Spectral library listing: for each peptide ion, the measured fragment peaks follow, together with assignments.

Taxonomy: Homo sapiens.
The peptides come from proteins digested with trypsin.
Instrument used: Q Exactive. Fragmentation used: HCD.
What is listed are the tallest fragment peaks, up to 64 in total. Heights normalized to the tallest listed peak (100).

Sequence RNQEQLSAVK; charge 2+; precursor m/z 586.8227
103.049 3
114.057 2
118.092 1
122.988 1
129.102 35 y1-H2O
129.229 1
130.086 37 y1-NH3
143.118 2
146.702 2
147.113 58 y1
147.624 1
158.779 1
183.112 1
208.011 3
208.022 2
228.171 3 y2-H2O
246.181 26 y2
264.629 2
303.869 3
303.887 2
317.218 13 y3
320.145 2 b5-NH3^2
328.658 12 b5^2
385.200 10 b6^2
399.208 2 b3
402.685 2
404.249 11 y4
406.207 1
411.198 6
419.711 22 b7-H2O^2
428.717 15 b7^2
432.776 2
446.716 2
455.230 3 b8-H2O^2
517.335 3 y5
528.251 14 b4
569.305 3
577.818 10 prec-H2O^2
578.309 16 prec-NH3^2
656.309 30 b5
741.399 11 a6
769.394 17 b6
783.487 1
796.365 2
821.386 2
828.431 3 a7
838.417 16 b7-H2O
856.425 24 b7
882.438 2
899.466 33 a8
899.558 2
902.484 2 y8
909.446 2 b8-H2O
910.438 6 b8-NH3
926.492 1
927.461 100 b8
998.535 42 a9
999.433 2
1009.507 2 b9-NH3
1026.530 58 b9
1043.555 2
1044.540 3
ID confidence: confident

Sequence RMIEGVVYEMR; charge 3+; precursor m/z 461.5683
102.055 5 imm(E)
112.087 3 imm(R-NH3)
115.087 3
115.325 8
115.331 4
116.071 3
120.081 3
129.102 36
130.086 17
136.075 35 imm(Y)
147.113 64
148.109 3
158.092 8 y1-NH3
173.128 30
174.070 3
175.119 29 y1
201.123 71
235.144 10 VY-CO internal
242.186 9
243.190 12
259.180 3
260.196 69
261.200 90
263.138 4 VY internal
265.118 5 YE-CO internal
267.065 7
269.186 3
270.189 5
271.122 3 b2-NH3
288.148 5 b2
288.203 5
289.132 9 y2-NH3
293.112 7 YE internal
299.635 4 y4^2
306.159 46 y2
314.207 8
315.210 18
346.227 5
373.238 4 a3
374.284 9
400.165 3
401.232 9 b3
408.268 4
417.190 4 y3-H2O
423.563 3
435.201 33 y3
443.305 5
502.280 4 a4
515.256 11
528.802 2
530.274 14 b4
559.301 10 a5
570.270 3 b5-NH3
581.237 4 y4-NH3
587.295 93 b5
598.264 100 y4
628.340 4
641.341 4
658.369 61 a6
686.364 67 b6
697.332 50 y5
757.437 12 a7
785.432 12 b7
853.420 4 y7
ID confidence: confident

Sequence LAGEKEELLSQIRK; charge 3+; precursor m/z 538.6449
102.055 16 imm(E)
110.071 26
120.081 19
129.102 70 y1-H2O
130.086 12 y1-NH3
136.076 26
143.081 24
147.112 23 y1
157.133 44 a2
159.113 85
173.128 15
175.119 29
185.128 30 b2
185.165 14
187.071 13
187.107 33
191.085 22
219.080 24
240.134 19
267.116 19
280.129 14
298.139 57
316.149 17
316.197 14 y5^2
324.155 12
326.134 46
369.176 44
371.240 15
397.171 14
416.296 15 y3
435.237 15
486.265 17
503.293 13
506.238 13
544.355 20 y4
550.264 22
613.823 18
615.308 54
615.777 16
618.345 25
622.370 16 y10^2
631.387 100 y5
637.347 12
659.374 12
679.306 63
686.341 38
689.383 24
704.340 20
715.403 55 y12^2
741.401 13
742.408 13 y13-NH3^2
744.471 32 y6
750.341 18
750.921 43 y13^2
757.371 40 b7
758.438 23
760.417 26
816.394 15
822.366 12
857.491 14
870.455 38 b8
889.461 56
986.598 15 y8
1115.637 24 y9
ID confidence: confident

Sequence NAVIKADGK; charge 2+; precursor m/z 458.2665
102.055 12
110.071 5
113.071 10
129.102 82 y1-H2O
130.086 34 y1-NH3
141.066 17
143.117 8
147.113 54 y1
158.092 88 a2
169.060 5 b2-NH3
175.119 6
185.165 16 VI-CO internal
186.087 75 b2
186.123 8 y2-H2O
187.108 5 y2-NH3
204.134 68 y2
213.159 25 VI internal
226.118 5
235.147 9
240.134 17
242.186 8 IK internal
246.181 33
257.160 8 a3
258.144 35
268.128 8 b3-NH3
270.666 8
276.155 19
285.155 52 b3
315.165 13 KAD internal
316.191 7 y6^2
319.161 16 y3
365.726 17 y7^2
372.187 7 y4-H2O
390.197 43 y4
401.245 20 y8^2
406.238 9
412.292 5 AVIK internal
428.250 16 IKAD internal
440.748 8
448.768 5
449.262 6 prec-H2O^2
449.752 11 prec-NH3^2
469.287 22
500.282 8 y5-H2O
503.283 5
512.330 20
518.293 53 y5
523.299 5
527.318 14
540.325 63
608.338 6
611.397 40
613.361 11 y6-H2O
622.367 6
631.376 100 y6
639.392 41
641.356 9
712.390 14
730.444 76 y7
740.441 29
768.434 35
799.429 5
801.483 11 y8
811.463 16
ID confidence: confident

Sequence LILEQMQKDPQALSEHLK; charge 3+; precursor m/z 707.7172
101.071 11 imm(Q)
110.071 14 imm(H)
115.087 5
120.081 8
129.102 16 y1-H2O
130.086 4 y1-NH3
136.075 8
147.112 6 y1
199.180 100 a2
215.139 10 LE-CO internal
226.118 10 PQ internal
227.175 61 b2
240.097 5 EQ-H2O internal
240.134 5
243.134 14 LE internal
258.108 7 EQ internal
260.106 9 QM internal
260.197 6 y2
340.259 9 b3
354.140 4 SEH internal
371.138 6
371.192 15 LEQ internal
372.190 4 QKD internal
388.165 4 QMQ internal
397.255 13 y3
467.224 5 LSEH internal
469.301 4 b4
503.228 7 MQKD internal
511.784 16 y9^2
526.298 6 y4
538.261 4
611.320 5
611.655 12
613.328 26 y5
614.261 8
631.287 4
633.345 8 y11^2
688.867 8 y12-NH3^2
726.413 21 y6
742.315 4
760.326 7
762.894 8 y13^2
763.391 10 y13^2 M+1
797.449 31 y7
809.897 4
817.916 6 y14-H2O^2
818.410 18 y14-NH3^2
826.923 7 y14^2
855.400 4
873.412 22
876.457 5
882.439 9 y15-H2O^2
891.443 16 y15^2
908.483 6 y8-NH3
925.509 6 y8
939.475 8 y16-NH3^2
947.986 32 y16^2
987.513 4
1004.543 6
1005.030 4
1022.560 65 y9
1099.580 13 b9
1137.588 21 y10
1265.684 10 y11
ID confidence: confident

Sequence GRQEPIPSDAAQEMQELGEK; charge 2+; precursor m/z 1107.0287
110.071 12
120.080 13
122.944 19
123.000 18
123.056 22
129.102 42 y1-H2O
130.086 11 y1-NH3
147.112 16 y1
303.880 12
324.130 12
333.176 34 y3
352.124 36
423.161 34
446.259 32 y4
471.230 22 b4
494.296 19
575.301 17 y5
585.239 6
595.224 13
613.235 59
653.371 22 a6
672.273 14
681.365 69 b6
682.255 20
684.369 34
700.266 37
703.360 11 y6
755.407 47
809.448 13
819.336 17
829.324 66
834.398 14 y7
847.334 45
884.401 16 b16^2
892.464 100
910.789 11
911.121 21
911.457 21
911.785 12
932.117 12
932.437 28 b17-NH3^2
932.787 35
933.122 19
933.452 14
960.417 42
980.477 49 b9
1007.488 20
1074.526 25
1088.516 52
1098.016 22 prec-H2O^2
1098.518 40 prec-NH3^2
1122.545 10 b11
1233.578 25 y11
1250.611 18 b12
1261.579 11
1379.651 24 b13
1510.695 11 b14
1532.687 46 y14
1627.786 37
1628.788 50
1638.748 17 b15
1742.816 13 y16
1767.805 23 b16
1880.878 15 b17
ID confidence: confident